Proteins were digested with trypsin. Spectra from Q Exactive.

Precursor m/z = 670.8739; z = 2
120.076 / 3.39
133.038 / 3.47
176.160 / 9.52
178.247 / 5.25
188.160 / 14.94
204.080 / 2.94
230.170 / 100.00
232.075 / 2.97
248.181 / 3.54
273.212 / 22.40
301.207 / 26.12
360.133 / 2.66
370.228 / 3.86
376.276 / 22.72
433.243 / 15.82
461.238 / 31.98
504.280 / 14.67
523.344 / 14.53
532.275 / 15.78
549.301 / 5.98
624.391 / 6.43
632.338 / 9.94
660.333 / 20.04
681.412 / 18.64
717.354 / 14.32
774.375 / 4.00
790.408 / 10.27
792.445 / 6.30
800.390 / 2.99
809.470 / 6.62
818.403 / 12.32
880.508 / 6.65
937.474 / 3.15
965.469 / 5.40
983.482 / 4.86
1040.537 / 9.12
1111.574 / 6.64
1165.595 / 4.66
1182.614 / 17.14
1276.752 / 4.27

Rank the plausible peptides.
1. (+229.16)-AC(+57.02)AQGTFK(+229.16) [high]

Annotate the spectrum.
int(C(+57.02)A-CO) = 204.080; tag ion = 230.170; int(C(+57.02)A) = 232.075; a1 = 273.212; b1 = 301.207; int(C(+57.02)AQ) = 360.133; y1 = 376.276; a2 = 433.243; b2 = 461.238; a3 = 504.280; y2 = 523.344; b3 = 532.275; y3 = 624.391; a4 = 632.338; b4 = 660.333; y4 = 681.412; b5 = 717.354; a6 = 790.408; y5-NH3 = 792.445; b6-H2O = 800.390; y5 = 809.470; b6 = 818.403; y6 = 880.508; a7 = 937.474; b7 = 965.469; y7 = 1040.537